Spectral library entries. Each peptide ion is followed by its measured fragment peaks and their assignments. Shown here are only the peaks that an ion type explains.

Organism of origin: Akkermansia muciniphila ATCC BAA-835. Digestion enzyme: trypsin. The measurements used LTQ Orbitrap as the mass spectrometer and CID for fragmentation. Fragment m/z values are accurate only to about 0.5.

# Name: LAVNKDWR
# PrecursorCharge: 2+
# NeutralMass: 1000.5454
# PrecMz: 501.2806
M/Z	rel. int.	ion
361.15	66	y2
444.80	18	y7++
476.30	11	y3
492.24	21	p-H2O++
526.15	7	b5
623.12	8	b6-H2O
641.22	100	b6
642.42	14	b6 isotope
718.32	3	y5
Estimated confidence: very strong

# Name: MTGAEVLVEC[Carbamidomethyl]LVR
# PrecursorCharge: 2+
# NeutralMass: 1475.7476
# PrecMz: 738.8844
M/Z	rel. int.	ion
472.07	20	b5-H2O
589.24	75	b6
729.80	69	p-H2O++
775.38	26	y6
783.36	28	b8-H2O
801.16	50	b8
888.34	98	y7
930.40	39	b9
987.26	42	y8
1203.20	100	b11
1284.37	20	b12-H2O
1327.58	26	y12-H2O
Estimated confidence: very strong

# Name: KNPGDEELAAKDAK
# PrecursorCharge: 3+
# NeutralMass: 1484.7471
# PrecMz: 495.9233
M/Z	rel. int.	ion
218.03	13	y2
358.86	3	y7++
487.95	2	y9++
512.03	2	b5
532.24	4	y5
577.24	2	b11++
603.34	6	y6
622.29	24	y12++
634.95	100	b12++
641.42	5	b6
679.45	40	y13++
770.21	7	b7
883.42	3	b8
Estimated confidence: very strong

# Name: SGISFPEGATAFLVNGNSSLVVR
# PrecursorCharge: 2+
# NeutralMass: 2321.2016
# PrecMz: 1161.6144
M/Z	rel. int.	ion
828.28	15	b9-H2O
831.50	18	y8
846.39	23	b9
916.12	100	y18++
945.46	42	y9
946.54	31	y9 isotope
989.96	30	y19++
1000.27	14	b11-H2O
1018.34	20	b11
1044.42	22	y10
1147.30	18	b12-H2O
1278.58	20	b13
1304.61	44	y12
1305.43	23	y12 isotope
1358.62	8	y13-NH3
1375.52	24	y13
1376.50	21	y13 isotope
1476.69	16	y14
1491.70	20	b15
1547.55	9	y15
1604.55	17	y16
1605.67	9	y16 isotope
1830.82	54	y18
1831.90	54	y18 isotope
Estimated confidence: very strong

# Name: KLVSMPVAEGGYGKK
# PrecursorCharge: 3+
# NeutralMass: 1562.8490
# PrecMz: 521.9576
M/Z	rel. int.	ion
324.27	15	b3-NH3
405.32	35	y8++
507.20	31	b10++
662.05	60	y13++
709.35	20	b14++ or y14-H2O++
718.27	100	y14++
738.25	17	y7
809.36	14	y8
826.36	23	b8
955.39	14	b9
Estimated confidence: strong